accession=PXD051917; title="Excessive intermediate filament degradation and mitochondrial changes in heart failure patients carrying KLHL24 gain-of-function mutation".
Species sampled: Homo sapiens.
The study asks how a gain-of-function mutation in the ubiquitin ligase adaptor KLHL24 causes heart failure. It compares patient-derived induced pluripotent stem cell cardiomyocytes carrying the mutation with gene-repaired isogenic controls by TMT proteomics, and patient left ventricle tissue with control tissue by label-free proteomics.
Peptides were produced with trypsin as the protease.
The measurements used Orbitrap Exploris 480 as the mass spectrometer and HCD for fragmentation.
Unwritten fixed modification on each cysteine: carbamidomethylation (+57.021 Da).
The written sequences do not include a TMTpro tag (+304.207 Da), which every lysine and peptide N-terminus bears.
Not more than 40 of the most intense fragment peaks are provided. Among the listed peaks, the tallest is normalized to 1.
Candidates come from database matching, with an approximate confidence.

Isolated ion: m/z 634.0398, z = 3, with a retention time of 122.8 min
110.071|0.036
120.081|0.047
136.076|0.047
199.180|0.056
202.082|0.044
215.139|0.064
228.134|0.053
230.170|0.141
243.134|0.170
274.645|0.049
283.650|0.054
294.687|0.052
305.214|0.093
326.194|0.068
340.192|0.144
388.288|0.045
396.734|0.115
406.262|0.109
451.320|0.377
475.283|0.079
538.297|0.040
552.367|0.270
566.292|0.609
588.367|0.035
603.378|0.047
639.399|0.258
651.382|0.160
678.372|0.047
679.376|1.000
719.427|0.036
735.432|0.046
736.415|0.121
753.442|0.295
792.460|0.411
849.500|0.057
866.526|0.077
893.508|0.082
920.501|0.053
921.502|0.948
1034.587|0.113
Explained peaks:
* 679.376 = b3
* 921.502 = b5
* 566.292 = b2
* 792.460 = b4
* 451.320 = y1
* 753.442 = y4
* 552.367 = y2
* 639.399 = y3
* 243.134 = internal-LE
* 651.382 = a3
* 736.415 = y4-17
* 1034.587 = b6
* 406.262 = b1
* 305.214 = tag ion
* 893.508 = a5
* 866.526 = y5
* 215.139 = internal-LE-28
* 849.500 = y5-17
* 228.134 = internal-LN
* 735.432 = y4-18
* 202.082 = internal-NS
* 538.297 = a2
Best candidate: TCILEILNSTK - high
Modifications: only the fixed ones
Elemental formula: C71[13C]14H148N16[15N]4O25S
Calculated mass: 1899.0996 Da
Error: -1.1 ppm
Backbone bonds with an ion: 10 of 10
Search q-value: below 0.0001
Species: Homo sapiens
Order not fixed by the main ion series: none